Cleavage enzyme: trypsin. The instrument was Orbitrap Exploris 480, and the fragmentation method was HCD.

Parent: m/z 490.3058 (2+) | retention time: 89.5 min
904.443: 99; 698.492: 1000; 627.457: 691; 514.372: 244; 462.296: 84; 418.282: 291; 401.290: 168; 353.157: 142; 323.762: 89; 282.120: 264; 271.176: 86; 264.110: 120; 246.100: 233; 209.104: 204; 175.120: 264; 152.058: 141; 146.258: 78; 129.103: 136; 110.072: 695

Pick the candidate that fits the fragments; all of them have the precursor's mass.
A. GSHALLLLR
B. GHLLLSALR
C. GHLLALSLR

GSHALLLLR, candidate A.

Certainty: high, 99%
Ion assignments:
- 110.072: H immonium
- 175.120: y1
- 209.104: internal HA
- 264.110: b3-H2O
- 271.176: y2-NH3
- 282.120: b3
- 353.157: b4
- 401.290: y3
- 418.282: y7++
- 514.372: y4
- 627.457: y5
- 698.492: y6